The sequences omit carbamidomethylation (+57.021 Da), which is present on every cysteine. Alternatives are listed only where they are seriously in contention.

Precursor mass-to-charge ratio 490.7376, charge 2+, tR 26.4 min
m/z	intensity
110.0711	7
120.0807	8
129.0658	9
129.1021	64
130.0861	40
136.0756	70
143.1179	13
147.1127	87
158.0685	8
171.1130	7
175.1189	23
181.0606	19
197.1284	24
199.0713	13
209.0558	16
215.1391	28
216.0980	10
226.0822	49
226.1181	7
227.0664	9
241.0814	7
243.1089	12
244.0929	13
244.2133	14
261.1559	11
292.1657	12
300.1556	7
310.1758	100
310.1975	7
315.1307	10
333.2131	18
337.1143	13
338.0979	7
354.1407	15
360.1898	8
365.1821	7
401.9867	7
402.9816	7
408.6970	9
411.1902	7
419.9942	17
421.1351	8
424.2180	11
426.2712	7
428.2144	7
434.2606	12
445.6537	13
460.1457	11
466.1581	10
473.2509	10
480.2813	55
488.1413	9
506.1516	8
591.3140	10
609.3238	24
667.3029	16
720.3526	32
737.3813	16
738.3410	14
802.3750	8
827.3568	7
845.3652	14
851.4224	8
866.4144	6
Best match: ENQEGIYK
Estimated confidence: 0.99
Mass error: -0.4 ppm
Matched intensity: 60%
Bonds covered: 6 of 7
Observed mass: 979.461 Da
Order not fixed by the main ion series: G5-I6
Explained peaks:
y(1) +K: 147.1127
y(2) +Y: 310.1758
y(4) +GI: 480.2813
y(5) +E: 609.3238
y(6) +Q: 737.3813
y(7) +N: 851.4224
b(2) +EN: 244.0929
y(1)-H2O: 129.1021
y(1)-NH3: 130.0861
y(2)-H2O: 292.1657
y(5)-H2O: 591.3140
y(6)-NH3: 720.3526
y(6)-H2O^2: 360.1898
b(2)-H2O: 226.0822
b(2)-NH3: 227.0664
b(3)-H2O: 354.1407
a(2): 216.0980
internal GI-CO: 143.1179
internal GI: 171.1130
internal NQ: 243.1089
internal EGI: 300.1556
internal QEG: 315.1307
internal QEGI: 428.2144
imm. Y: 136.0756

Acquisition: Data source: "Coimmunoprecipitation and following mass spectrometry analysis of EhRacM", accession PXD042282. Source species: Entamoeba histolytica HM-1:IMSS. Protein cleavage by trypsin. Instrument | Orbitrap Fusion Lumos.